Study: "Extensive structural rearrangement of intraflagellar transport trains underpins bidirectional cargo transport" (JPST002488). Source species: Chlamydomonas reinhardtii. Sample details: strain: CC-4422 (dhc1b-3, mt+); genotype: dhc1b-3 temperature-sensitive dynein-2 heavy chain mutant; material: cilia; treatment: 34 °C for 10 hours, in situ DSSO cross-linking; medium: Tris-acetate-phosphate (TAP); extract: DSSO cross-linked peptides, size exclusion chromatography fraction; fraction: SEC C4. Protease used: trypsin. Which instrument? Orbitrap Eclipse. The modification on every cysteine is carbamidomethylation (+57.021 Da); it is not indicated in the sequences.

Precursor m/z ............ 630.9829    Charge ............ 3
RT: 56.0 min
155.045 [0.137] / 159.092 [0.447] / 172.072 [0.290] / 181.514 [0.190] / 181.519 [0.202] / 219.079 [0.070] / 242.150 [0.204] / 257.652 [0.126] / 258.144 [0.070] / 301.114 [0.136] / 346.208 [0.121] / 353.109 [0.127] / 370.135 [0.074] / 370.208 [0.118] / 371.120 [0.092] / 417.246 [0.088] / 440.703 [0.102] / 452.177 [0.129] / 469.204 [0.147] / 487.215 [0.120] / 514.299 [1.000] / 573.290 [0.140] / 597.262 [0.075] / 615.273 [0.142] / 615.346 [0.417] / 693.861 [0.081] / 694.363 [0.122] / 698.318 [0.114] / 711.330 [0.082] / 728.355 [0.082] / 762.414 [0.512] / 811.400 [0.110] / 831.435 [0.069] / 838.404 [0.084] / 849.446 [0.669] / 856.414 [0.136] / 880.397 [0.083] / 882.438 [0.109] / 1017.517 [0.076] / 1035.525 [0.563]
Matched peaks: 346.21 (y3 +AQK), 417.25 (y4 +A), 514.30 (y5 +P), 257.65 (y5 2+), 615.35 (y6 +T), 762.41 (y7 +F), 849.45 (y8 +S), 1035.53 (y9 +W), 172.07 (b2 +GN), 301.11 (b3 +E), 487.22 (b5 +SV), 615.27 (b6 +Q), 728.36 (b7 +L), 856.41 (b8 +Q), 258.14 (y2-NH3), 831.44 (y8-H2O), 1017.52 (y9-H2O), 573.29 (y10-H2O 2+), 693.86 (y12-H2O 2+), 155.05 (b2-NH3), 370.14 (b4-H2O), 371.12 (b4-NH3), 469.20 (b5-H2O), 597.26 (b6-H2O), 711.33 (b7-NH3), 838.40 (b8-H2O), 242.15 (internal QL), 370.21 (internal QLQ), 159.09 (immonium W), 694.36 (y12-H2O 2+ isotope)
Proposed sequence: GNESVQLQWSFTPAAQK
Assignment confidence: firm, 99%
Calculated mass: 1889.9272 Da | Matched intensity: 84% | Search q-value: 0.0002 | Measured neutral mass: 1889.927 Da | Order not shown by the fragments: G1-N2, S4-V5, A15-K17